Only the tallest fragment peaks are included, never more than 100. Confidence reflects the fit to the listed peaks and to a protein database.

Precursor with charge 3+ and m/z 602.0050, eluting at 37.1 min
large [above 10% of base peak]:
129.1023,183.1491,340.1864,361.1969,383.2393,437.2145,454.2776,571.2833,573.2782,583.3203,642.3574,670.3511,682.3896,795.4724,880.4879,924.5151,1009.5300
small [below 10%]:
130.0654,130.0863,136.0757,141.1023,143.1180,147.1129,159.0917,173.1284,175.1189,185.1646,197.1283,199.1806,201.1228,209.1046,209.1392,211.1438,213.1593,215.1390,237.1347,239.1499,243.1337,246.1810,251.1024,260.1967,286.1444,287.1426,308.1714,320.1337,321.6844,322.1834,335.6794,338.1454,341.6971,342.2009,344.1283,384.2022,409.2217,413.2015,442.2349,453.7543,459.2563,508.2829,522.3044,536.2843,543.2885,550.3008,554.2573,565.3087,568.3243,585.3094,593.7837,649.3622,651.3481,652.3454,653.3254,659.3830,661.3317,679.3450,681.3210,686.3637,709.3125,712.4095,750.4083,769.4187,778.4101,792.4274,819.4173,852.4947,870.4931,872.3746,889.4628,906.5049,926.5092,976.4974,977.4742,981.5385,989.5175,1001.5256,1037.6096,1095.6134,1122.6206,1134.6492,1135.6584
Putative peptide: [Carbamidomethyl]-VREEVPLELVEAHVK, low / VRE[Carbamidomethyl]EVPLELVEAHVK, very low
Positional isomers that this scan does not fully resolve.
Neutral mass: 1802.993 Da
Peak assignments, assuming the first: [(129.1023, "a1"), (130.0863, "y1-NH3"), (147.1129, "y1"), (183.1491, "internal PL-CO"), (185.1646, "internal LV-CO"), (197.1283, "internal VP"), (209.1046, "internal AH"), (209.1392, "internal HV-CO"), (211.1438, "internal PL"), (213.1593, "internal LV"), (215.1390, "internal LE-CO"), (237.1347, "internal HV"), (243.1337, "internal LE"), (246.1810, "y2"), (286.1444, "b4^2+"), (308.1714, "internal AHV"), (320.1337, "internal EAH-H2O"), (335.6794, "b5^2+"), (338.1454, "internal EAH"), (340.1864, "internal PLE"), (341.6971, "y6^2+"), (342.2009, "internal ELV"), (383.2393, "y3"), (384.2022, "b6^2+"), (437.2145, "internal VEAH"), (453.7543, "y8-H2O^2+"), (454.2776, "y4"), (543.2885, "a4"), (554.2573, "b4-NH3"), (565.3087, "y5-H2O"), (571.2833, "b4"), (583.3203, "y5"), (642.3574, "a5"), (652.3454, "b5-H2O"), (653.3254, "b5-NH3"), (670.3511, "b5"), (682.3896, "y6"), (795.4724, "y7"), (852.4947, "a7"), (880.4879, "b7"), (906.5049, "y8-H2O"), (924.5151, "y8"), (981.5385, "a8"), (1009.5300, "b8"), (1122.6206, "b9"), (1134.6492, "y10")]

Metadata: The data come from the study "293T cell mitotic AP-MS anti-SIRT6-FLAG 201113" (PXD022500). Sample species: Homo sapiens. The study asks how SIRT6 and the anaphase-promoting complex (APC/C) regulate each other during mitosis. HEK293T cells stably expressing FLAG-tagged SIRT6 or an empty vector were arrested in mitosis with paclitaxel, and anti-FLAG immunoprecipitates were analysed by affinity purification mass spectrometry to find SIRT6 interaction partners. The digesting enzyme was trypsin. The peptide ions were fragmented by HCD; the mass spectrometer was Q Exactive HF.